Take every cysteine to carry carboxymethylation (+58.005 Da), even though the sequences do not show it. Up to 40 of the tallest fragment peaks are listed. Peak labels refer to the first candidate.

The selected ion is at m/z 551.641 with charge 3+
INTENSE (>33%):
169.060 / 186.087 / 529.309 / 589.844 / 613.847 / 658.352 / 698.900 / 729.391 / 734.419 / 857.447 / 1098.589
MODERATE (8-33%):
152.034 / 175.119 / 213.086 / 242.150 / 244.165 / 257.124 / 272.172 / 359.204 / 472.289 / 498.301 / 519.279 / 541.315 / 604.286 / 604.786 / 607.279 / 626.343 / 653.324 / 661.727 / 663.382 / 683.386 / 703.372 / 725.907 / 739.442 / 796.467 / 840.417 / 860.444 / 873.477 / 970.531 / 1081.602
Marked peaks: 734.419 = y14(2+) | 729.391 = y7 | 529.309 = y5 | 658.352 = y6 | 186.087 = b2 | 857.447 = y8 | 169.060 = b2-NH3 | 613.847 = y11(2+) | 698.900 = y13(2+) | 1098.589 = y10 | 970.531 = y9 | 663.382 = y12(2+) | 257.124 = b3 | 359.204 = y3 | 242.150 = internal QL | 472.289 = y4 | 725.907 = y14-NH3(2+) | 498.301 = internal KQLQ | 272.172 = y2 | 840.417 = y8-NH3 | 796.467 = b8 | 683.386 = b7 | 175.119 = y1
Peptide candidates: {"GQAAVKQLQAEGLSPR": "99%"}
Calculated mass: 1651.9006 Da; Observed mass: 1651.901 Da; Order not fixed by the main ion series: G1-Q2

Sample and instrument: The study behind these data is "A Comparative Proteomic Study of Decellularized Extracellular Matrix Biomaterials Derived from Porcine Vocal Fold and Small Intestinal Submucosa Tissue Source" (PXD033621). Taxon: Sus scrofa. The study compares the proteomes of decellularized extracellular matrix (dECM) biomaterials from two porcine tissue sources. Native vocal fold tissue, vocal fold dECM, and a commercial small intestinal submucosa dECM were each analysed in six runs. Recorded for this sample: material: vocal fold; treatment: decellularized. The proteins had been digested by trypsin. The data come from Orbitrap Fusion.